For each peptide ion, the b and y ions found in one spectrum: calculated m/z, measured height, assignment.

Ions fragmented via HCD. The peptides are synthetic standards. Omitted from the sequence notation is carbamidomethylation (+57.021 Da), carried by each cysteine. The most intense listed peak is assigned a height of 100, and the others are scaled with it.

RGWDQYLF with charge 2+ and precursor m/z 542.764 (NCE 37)
#1 [166.086, 46] [y1+]
#2 [214.130, 2] [b2+]
#3 [279.170, 9] [y2+]
#4 [322.151, 2] [b5++]
#5 [400.209, 3] [b3+]
#6 [515.236, 61] [b4+]
#7 [643.295, 100] [b5+]
#8 [806.358, 66] [b6+]
#9 [919.442, 12] [b7+]

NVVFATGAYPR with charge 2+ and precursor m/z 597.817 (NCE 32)
#1 [175.119, 2] [y1+]
#2 [214.119, 100] [b2+]
#3 [272.172, 11] [y2+]
#4 [313.187, 46] [b3+]
#5 [435.235, 6] [y3+]
#6 [460.255, 3] [b4+]
#7 [506.272, 4] [y4+]
#8 [531.293, 2] [b5+]
#9 [563.294, 23] [y5+]
#10 [664.341, 31] [y6+]
#11 [735.378, 44] [y7+]
#12 [882.447, 94] [y8+]
#13 [981.515, 69] [y9+]

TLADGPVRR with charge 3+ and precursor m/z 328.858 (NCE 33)
#1 [175.119, 22] [y1+]
#2 [215.139, 3] [b2+]
#3 [264.174, 6] [y4++]
#4 [292.685, 100] [y5++]
#5 [350.198, 5] [y6++]
#6 [385.717, 19] [y7++]
#7 [430.288, 1] [y3+]
#8 [442.259, 4] [y8++]
#9 [584.363, 3] [y5+]

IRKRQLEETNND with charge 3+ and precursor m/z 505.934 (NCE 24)
#1 [134.045, 19] [y1+]
#2 [248.088, 12] [y2+]
#3 [398.269, 3] [b6++]
#4 [462.791, 10] [b7++]
#5 [527.312, 29] [b8++]
#6 [577.836, 22] [b9++]
#7 [634.857, 100] [b10++]
#8 [691.879, 45] [b11++]

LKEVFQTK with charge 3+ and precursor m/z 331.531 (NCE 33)
#1 [147.113, 100] [y1+]
#2 [242.186, 43] [b2+]
#3 [248.160, 92] [y2+]
#4 [262.147, 4] [y4++]
#5 [371.229, 74] [b3+]
#6 [376.219, 21] [y3+]
#7 [440.250, 4] [y7++]
#8 [470.297, 17] [b4+]
#9 [523.287, 34] [y4+]
#10 [617.366, 2] [b5+]
#11 [622.356, 11] [y5+]
#12 [751.398, 13] [y6+]

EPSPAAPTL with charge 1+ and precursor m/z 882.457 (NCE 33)
#1 [227.103, 6] [b2+]
#2 [233.150, 20] [y2+]
#3 [314.135, 6] [b3+]
#4 [330.202, 100] [y3+]
#5 [401.239, 23] [y4+]
#6 [411.187, 4] [b4+]
#7 [482.225, 8] [b5+]
#8 [553.262, 27] [b6+]
#9 [569.329, 26] [y6+]
#10 [656.361, 2] [y7+]
#11 [753.414, 1] [y8+]

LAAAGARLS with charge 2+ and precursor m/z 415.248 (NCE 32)
#1 [106.050, 3] [y1+]
#2 [185.128, 46] [b2+]
#3 [219.134, 1] [y2+]
#4 [256.166, 15] [b3+]
#5 [287.669, 2] [y6++]
#6 [375.235, 2] [y3+]
#7 [446.272, 5] [y4+]
#8 [503.294, 52] [y5+]
#9 [574.331, 49] [y6+]
#10 [611.362, 1] [b7+]
#11 [645.368, 100] [y7+]
#12 [716.405, 48] [y8+]

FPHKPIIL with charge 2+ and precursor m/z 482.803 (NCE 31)
#1 [132.102, 45] [y1+]
#2 [245.128, 42] [b2+]
#3 [245.186, 49] [y2+]
#4 [360.742, 70] [y6++]
#5 [382.187, 25] [b3+]
#6 [409.268, 100] [y7++]
#7 [417.255, 42] [b7++]
#8 [455.323, 29] [y4+]
#9 [510.282, 19] [b4+]
#10 [583.418, 23] [y5+]
#11 [720.419, 70] [b6+]
#12 [817.529, 12] [y7+]
#13 [833.503, 11] [b7+]

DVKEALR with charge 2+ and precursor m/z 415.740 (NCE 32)
#1 [175.119, 19] [y1+]
#2 [215.103, 4] [b2+]
#3 [288.203, 4] [y2+]
#4 [308.692, 47] [y5++]
#5 [358.227, 18] [y6++]
#6 [359.240, 32] [y3+]
#7 [472.240, 2] [b4+]
#8 [488.283, 100] [y4+]
#9 [543.277, 1] [b5+]
#10 [616.378, 74] [y5+]

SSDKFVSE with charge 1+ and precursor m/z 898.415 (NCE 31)
#1 [175.071, 3] [b2+]
#2 [235.092, 6] [y2+]
#3 [290.098, 7] [b3+]
#4 [418.193, 40] [b4+]
#5 [481.229, 2] [y4+]
#6 [565.262, 100] [b5+]
#7 [609.324, 8] [y5+]
#8 [664.330, 72] [b6+]
#9 [724.351, 3] [y6+]
#10 [751.362, 12] [b7+]
#11 [811.383, 1] [y7+]

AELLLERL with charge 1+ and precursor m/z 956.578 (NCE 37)
#1 [201.087, 54] [b2+]
#2 [288.203, 19] [y2+]
#3 [314.171, 100] [b3+]
#4 [417.246, 9] [y3+]
#5 [427.255, 25] [b4+]
#6 [530.330, 8] [y4+]
#7 [540.339, 5] [b5+]
#8 [643.414, 16] [y5+]
#9 [756.498, 15] [y6+]
#10 [825.483, 10] [b7+]

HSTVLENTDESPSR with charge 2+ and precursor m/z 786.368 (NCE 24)
#1 [175.119, 4] [y1+]
#2 [225.098, 100] [b2+]
#3 [326.146, 14] [b3+]
#4 [359.204, 15] [y3+]
#5 [425.214, 42] [b4+]
#6 [446.236, 32] [y4+]
#7 [538.298, 37] [b5+]
#8 [575.278, 40] [y5+]
#9 [667.341, 28] [b6+]
#10 [690.305, 8] [y6+]
#11 [717.839, 13] [y13++]
#12 [781.384, 9] [b7+]
#13 [791.353, 14] [y7+]
#14 [882.432, 3] [b8+]
#15 [905.396, 40] [y8+]
#16 [997.458, 27] [b9+]
#17 [1034.438, 52] [y9+]
#18 [1126.501, 17] [b10+]
#19 [1147.523, 65] [y10+]
#20 [1213.533, 8] [b11+]
#21 [1246.591, 31] [y11+]
#22 [1347.639, 89] [y12+]
#23 [1397.618, 2] [b13+]
#24 [1434.671, 48] [y13+]